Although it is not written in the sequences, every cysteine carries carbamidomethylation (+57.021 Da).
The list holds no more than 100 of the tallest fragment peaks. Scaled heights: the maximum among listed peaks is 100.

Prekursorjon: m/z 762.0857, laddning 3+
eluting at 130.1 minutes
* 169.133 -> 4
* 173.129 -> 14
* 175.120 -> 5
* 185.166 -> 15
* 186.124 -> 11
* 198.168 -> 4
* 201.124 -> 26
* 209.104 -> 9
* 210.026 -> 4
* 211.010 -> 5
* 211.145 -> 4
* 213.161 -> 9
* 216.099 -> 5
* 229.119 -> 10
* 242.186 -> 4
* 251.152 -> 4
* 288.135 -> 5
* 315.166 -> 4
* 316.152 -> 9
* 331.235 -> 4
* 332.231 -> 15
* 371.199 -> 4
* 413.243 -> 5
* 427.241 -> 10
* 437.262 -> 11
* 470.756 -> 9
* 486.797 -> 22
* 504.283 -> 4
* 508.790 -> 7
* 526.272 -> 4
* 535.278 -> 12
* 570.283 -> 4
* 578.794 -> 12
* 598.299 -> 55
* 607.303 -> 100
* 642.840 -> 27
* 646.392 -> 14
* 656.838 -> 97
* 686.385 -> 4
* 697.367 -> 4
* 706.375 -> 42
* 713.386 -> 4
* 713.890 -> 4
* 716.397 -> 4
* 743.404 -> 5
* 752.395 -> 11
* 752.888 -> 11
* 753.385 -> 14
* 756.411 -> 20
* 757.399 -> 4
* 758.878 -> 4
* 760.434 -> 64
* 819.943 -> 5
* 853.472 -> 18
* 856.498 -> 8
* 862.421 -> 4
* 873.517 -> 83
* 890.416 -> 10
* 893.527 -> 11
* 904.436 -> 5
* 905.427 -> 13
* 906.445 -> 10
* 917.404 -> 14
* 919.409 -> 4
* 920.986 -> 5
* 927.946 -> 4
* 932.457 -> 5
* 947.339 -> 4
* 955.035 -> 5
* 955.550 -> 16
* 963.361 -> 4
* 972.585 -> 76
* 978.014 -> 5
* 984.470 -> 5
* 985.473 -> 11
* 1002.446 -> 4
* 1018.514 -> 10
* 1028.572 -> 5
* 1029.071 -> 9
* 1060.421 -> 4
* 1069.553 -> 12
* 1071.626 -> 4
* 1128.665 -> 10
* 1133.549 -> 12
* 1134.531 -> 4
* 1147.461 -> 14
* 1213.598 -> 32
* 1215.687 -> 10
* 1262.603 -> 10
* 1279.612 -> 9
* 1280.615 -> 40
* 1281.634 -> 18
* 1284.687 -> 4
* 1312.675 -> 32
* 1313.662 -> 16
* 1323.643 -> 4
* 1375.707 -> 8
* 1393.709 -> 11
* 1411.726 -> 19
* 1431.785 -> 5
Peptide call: DLFHRAISESGVVINTNVGKK
Certainty: high
Modified residues: none | Calculated mass: 2283.2335 Da | Mass error: +0.8 ppm | Explained intensity: 67% | Source protein: Carboxylesterase 1C (Ces1c, P23953) | Location: 238-258 | Organism: Mus musculus | Residues the ladder does not order: D1-L2, H4-I7, T16-V18, G19-K21
Marked peaks: 185.166: int(VI-CO); 186.124: int(GK); 201.124: a2; 213.161: int(VI); 216.099: int(NT); 229.119: b2; 315.166: int(TNV); 332.231: y3; 427.241: b7^2; 437.262: y8^2; 470.756: b8^2; 486.797: y9^2; 526.272: b9-H2O^2; 535.278: b9^2; 570.283: b10-NH3^2; 578.794: b10^2; 598.299: b11-H2O^2; 607.303: b11^2; 646.392: y6; 656.838: b12^2; 697.367: b13-H2O^2; 706.375: b13^2; 716.397: y14^2; 743.404: y7-NH3; 756.411: parent-NH3^3; 760.434: y7; 819.943: b15^2; 853.472: b7; 856.498: y8-NH3; 873.517: y8; 955.035: y18^2; 955.550: y9-NH3; 972.585: y9; 1028.572: y19^2; 1029.071: y19^2 13C; 1069.553: b9; 1128.665: y11; 1213.598: b11; 1312.675: b12; 1393.709: b13-H2O; 1411.726: b13; 1431.785: y14

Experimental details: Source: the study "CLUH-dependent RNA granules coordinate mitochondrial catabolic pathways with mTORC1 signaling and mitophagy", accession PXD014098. Organism of origin: Mus musculus. Recorded for this sample: material: primary hepatocytes; genotype: liver-specific Cluh knockout. The proteins underwent trypsin digestion. The measurements used Q Exactive as the mass spectrometer and HCD for fragmentation.